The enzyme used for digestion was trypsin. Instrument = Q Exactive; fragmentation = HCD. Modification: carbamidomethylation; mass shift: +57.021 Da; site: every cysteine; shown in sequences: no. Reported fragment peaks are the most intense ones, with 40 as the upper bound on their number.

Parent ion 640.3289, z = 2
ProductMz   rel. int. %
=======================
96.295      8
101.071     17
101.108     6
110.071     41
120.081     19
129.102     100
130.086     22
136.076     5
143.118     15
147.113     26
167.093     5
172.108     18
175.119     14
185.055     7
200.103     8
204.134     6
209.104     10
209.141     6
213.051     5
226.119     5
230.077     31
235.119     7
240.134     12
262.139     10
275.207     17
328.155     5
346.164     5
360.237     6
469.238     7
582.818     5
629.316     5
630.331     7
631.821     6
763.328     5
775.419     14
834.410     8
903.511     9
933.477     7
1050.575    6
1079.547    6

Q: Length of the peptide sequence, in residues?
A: Number of residues: 10.

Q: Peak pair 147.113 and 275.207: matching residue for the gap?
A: That is a gap of 128.094, so it matches lysine (K) (residue mass 128.095).

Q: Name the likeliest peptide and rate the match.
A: DNFKEELEKK (near certain)

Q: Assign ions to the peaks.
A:
imm(K) 101.108
imm(F) 120.081
y1-H2O+ 129.102
y1-NH3+ 130.086
y1+ 147.113
b2-NH3+ 213.051
b2+ 230.077
y2+ 275.207
y9++ 582.818
precursor-NH3++ 631.821
b6+ 763.328
y6+ 775.419
y7+ 903.511
y8+ 1050.575

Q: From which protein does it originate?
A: L-arabinose-binding periplasmic protein (araF, P02924), residues 315 to 324.

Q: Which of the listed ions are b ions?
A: b2 and b6.

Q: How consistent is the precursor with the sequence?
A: Calc. m/z 640.3301, error -1.8 ppm.

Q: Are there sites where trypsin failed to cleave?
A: After K4 and K9; 2 in total.